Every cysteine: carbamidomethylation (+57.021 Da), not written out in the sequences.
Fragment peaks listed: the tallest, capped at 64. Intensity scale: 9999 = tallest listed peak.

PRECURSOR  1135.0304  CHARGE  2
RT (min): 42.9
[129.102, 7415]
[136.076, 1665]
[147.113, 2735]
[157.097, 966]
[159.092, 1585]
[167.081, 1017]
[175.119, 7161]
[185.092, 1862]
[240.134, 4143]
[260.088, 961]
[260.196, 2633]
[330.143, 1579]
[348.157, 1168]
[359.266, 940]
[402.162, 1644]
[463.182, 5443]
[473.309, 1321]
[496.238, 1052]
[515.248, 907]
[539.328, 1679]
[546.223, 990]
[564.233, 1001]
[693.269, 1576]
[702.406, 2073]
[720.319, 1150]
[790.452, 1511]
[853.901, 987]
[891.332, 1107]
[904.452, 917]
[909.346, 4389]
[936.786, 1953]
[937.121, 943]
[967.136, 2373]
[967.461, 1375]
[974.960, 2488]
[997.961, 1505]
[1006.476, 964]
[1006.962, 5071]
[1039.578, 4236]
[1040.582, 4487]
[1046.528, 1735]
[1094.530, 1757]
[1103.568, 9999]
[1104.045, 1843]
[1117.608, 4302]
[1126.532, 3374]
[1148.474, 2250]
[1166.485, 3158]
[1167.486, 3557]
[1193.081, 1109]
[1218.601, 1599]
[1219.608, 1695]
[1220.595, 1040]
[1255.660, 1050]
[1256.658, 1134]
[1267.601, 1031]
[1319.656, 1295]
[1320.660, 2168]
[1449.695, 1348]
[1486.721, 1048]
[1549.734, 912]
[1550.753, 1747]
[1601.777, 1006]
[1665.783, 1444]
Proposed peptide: EKPSYDTETDPSEGLM(+15.99)NVLK
Confidence: confident
Mods: oxidation on M16 | Theoretical neutral mass: 2268.0468 Da | Error: -0.2 ppm | Cleavages seen: 10 of 19 | Protein: Calcyclin-binding protein (CACYBP, Q9HB71) | Residues: 177-196 | Taxon: Homo sapiens | Order not fixed by the main ion series: E1-K2, P3-D6, T7-E8, P11-E13, G14-M16
Labelled peaks:
y1-H2O 129.102
imm. Y 136.076
y1 147.113
b2-H2O 240.134
y2 260.196
internal-PSY-H2O 330.143
internal-PSY 348.157
y3 359.266
internal-PSYD 463.182
y4 473.309
internal-PSYDT 564.233
internal-PSYDTE 693.269
b6 720.319
y7 790.452
y18-NH3²⁺ 997.961
y18²⁺ 1006.476
y10-CH4SO 1039.578
y10-CH4SO+i 1040.582
y10 1103.568
parent-NH3²⁺ 1126.532
b10-H2O 1148.474
b10 1166.485
b10+i 1167.486
y11 1218.601
y11+i 1219.608
y12-CH4SO 1255.660
y12-CH4SO+i 1256.658
y12 1319.656
y14 1549.734

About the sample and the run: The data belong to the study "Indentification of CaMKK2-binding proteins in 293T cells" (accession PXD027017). The sample was prepared from Homo sapiens. Conditions of this sample: strain: HEK293T; material: cells; genotype: Flag empty vector; treatment: pull-down control (Flag empty vector); extract: anti-Flag immunoprecipitate. Digest: trypsin. Acquired on Q Exactive with HCD.